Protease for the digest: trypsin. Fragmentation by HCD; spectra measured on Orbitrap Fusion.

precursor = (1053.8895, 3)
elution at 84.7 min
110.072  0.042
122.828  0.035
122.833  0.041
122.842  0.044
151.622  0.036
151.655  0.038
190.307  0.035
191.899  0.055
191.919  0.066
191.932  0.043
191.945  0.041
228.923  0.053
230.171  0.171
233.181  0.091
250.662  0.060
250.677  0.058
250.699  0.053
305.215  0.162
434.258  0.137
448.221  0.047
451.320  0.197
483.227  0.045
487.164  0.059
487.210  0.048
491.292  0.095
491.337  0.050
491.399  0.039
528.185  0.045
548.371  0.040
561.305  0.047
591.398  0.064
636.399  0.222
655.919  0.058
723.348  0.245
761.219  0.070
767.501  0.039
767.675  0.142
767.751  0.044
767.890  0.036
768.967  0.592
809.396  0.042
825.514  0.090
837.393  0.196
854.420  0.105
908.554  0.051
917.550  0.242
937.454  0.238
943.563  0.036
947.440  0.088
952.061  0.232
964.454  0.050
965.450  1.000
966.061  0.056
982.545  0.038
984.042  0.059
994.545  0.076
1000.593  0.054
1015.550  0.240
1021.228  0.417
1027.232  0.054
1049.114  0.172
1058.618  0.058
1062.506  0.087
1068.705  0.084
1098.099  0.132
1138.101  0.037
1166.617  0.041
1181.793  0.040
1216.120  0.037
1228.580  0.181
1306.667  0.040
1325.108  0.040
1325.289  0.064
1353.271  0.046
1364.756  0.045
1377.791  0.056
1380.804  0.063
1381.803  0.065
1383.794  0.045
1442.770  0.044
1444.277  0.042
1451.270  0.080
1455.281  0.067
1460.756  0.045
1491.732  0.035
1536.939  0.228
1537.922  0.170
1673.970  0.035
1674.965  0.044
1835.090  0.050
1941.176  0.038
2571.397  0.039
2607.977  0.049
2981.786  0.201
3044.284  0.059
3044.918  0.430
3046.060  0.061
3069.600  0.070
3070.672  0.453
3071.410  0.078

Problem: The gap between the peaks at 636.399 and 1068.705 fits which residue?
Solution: A gap of 432.306 fits lysine (K) with a TMTpro tag, residue mass 432.302.

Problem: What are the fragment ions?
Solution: 305.215: tag ion, 434.258: b_1, 451.320: y_1, 591.398: y_5++, 636.399: y_3, 655.919: y_6++, 723.348: b_4, 768.967: y_8++, 809.396: a_5, 825.514: y_9++, 837.393: b_5, 908.554: y_11-H2O++, 917.550: y_11++, 937.454: a_6, 947.440: b_6-H2O, 952.061: y_12-H3PO4++, 965.450: b_6, 1000.593: y_13-H3PO4++, 1021.228: precursor-H3PO4+++, 1049.114: y_14-H3PO4++, 1062.506: b_7, 1068.705: y_4, 1098.099: y_14++, 1181.793: y_5, 1228.580: b_9-H3PO4, 1536.939: y_8

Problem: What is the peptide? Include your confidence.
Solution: {"(+304.21)-ESSDNQPPS(+79.97)PSLPEELK(+304.21)GQK(+304.21)": "fairly high"}

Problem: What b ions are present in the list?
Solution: b1, b4, b5, b6 and b7.

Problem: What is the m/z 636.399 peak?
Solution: m/z 636.399 is y_3: the last 3 residues (GQK), charge 1+.